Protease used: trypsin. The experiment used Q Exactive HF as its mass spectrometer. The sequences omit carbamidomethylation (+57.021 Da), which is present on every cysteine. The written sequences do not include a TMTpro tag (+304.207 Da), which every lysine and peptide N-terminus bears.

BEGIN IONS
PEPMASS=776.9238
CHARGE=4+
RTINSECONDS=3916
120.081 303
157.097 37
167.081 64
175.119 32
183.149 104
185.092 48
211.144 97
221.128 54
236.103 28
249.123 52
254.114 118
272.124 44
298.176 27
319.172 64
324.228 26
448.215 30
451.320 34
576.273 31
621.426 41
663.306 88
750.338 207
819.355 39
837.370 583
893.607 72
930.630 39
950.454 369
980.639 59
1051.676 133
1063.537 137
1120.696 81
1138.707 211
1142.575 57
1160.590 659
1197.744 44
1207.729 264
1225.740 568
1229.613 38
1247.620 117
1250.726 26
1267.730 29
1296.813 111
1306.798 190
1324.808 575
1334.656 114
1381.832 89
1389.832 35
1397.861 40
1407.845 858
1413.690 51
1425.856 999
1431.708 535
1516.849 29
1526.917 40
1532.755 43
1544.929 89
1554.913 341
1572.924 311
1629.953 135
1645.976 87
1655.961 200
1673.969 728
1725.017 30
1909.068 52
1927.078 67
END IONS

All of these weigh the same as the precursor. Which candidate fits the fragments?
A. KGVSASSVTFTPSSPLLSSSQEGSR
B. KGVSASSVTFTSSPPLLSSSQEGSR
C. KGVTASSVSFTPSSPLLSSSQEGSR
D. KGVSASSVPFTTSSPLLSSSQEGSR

The answer is KGVSASSVTFTPSSPLLSSSQEGSR, option A.

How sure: 99%
Fragment annotation: 175.119 (y1); 319.172 (y3); 448.215 (y4); 576.273 (y5); 663.306 (y6); 750.338 (y7); 837.370 (y8); 950.454 (y9); 1063.537 (y10); 1160.590 (y11); 1247.620 (y12); 1334.656 (y13); 1431.708 (y14); 1532.755 (y15); 893.607 (b3); 980.639 (b4); 1051.676 (b5); 1138.707 (b6); 1225.740 (b7); 1324.808 (b8); 1425.856 (b9); 1572.924 (b10); 1673.969 (b11); 819.355 (y8-H2O); 1142.575 (y11-H2O); 1229.613 (y12-H2O); 1413.690 (y14-H2O); 1120.696 (b6-H2O); 1207.729 (b7-H2O); 1306.798 (b8-H2O); 1407.845 (b9-H2O); 1554.913 (b10-H2O); 1655.961 (b11-H2O); 1927.078 (b14-H2O); 1197.744 (a7); 1296.813 (a8); 1397.861 (a9); 1544.929 (a10); 1645.976 (a11); 157.097 (int(GV)); 167.081 (int(PS-H2O)); 183.149 (int(PL-CO)); 185.092 (int(PS)); 211.144 (int(PL)); 221.128 (int(TF-CO)); 249.123 (int(TF)); 254.114 (int(PSS-H2O)); 272.124 (int(PSS)); 298.176 (int(SPL)); 324.228 (int(PLL)); 120.081 (immonium F)